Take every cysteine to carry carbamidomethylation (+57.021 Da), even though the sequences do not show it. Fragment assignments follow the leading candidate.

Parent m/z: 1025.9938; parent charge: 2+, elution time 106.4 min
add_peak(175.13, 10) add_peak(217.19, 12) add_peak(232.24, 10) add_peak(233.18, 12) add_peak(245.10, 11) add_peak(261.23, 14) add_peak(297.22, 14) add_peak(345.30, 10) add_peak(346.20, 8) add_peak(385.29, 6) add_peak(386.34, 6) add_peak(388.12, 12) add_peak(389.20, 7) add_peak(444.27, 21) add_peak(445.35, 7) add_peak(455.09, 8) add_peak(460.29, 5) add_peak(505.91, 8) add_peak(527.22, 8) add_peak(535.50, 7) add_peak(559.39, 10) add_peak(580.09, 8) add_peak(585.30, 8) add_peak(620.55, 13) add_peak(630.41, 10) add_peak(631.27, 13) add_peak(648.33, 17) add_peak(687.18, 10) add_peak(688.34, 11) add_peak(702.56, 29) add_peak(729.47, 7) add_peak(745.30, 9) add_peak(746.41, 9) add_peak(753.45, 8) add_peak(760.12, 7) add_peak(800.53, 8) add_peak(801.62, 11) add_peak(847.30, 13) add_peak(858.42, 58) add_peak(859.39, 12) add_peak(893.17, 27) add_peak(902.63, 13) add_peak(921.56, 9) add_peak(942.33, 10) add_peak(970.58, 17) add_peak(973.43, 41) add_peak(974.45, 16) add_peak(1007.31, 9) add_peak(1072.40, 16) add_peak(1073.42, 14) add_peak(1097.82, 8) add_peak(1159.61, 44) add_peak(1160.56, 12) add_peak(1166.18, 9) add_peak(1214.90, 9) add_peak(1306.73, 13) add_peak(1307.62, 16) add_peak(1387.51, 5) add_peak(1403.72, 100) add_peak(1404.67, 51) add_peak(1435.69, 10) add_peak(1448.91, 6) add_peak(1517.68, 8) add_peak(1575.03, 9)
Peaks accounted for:
| m/z | ion |
|---|---|
| 175.13 | y1 |
| 232.24 | y2 |
| 345.30 | y3 |
| 444.27 | y4 |
| 559.39 | y5 |
| 687.18 | y7 |
| 801.62 | y8 |
| 858.42 | y9 |
| 973.43 | y10 |
| 1072.40 | y11 |
| 1159.61 | y12 |
| 1306.73 | y13 |
| 1403.72 | y14 |
| 702.56 | y14 2+ |
| 1517.68 | y15 |
| 1575.03 | y16 |
| 261.23 | b2 |
| 648.33 | b6 |
| 745.30 | b7 |
| 1435.69 | b14 |
| 460.29 | b4-NH3 |
| 630.41 | b6-H2O |
| 631.27 | b6-NH3 |
| 233.18 | a2 |
| 445.35 | y4 isotope |
| 859.39 | y9 isotope |
| 974.45 | y10 isotope |
| 1160.56 | y12 isotope |
| 1404.67 | y14 isotope |
Leading candidate: IFDTGNPFSVDGNAGDVLGR
Certainty: near certain
Next best: -
PTMs: none
Formula: C89H135N25O31
Calculated monoisotopic mass: 2049.9756 Da
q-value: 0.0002
From protein: Uncharacterized protein LOC570656 precursor (adam9b, A9JSX7)
Residues: 255-274
Species: Danio rerio
Measured neutral mass: 2049.973 Da

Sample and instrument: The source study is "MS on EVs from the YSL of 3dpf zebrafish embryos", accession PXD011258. Sample from Danio rerio. Conditions of this sample: material: extracellular vesicles. enzyme=trypsin. Mass spectrometer: LTQ Orbitrap. Fragmentation method: HCD. Expect fragment mass errors of up to 0.5 m/z.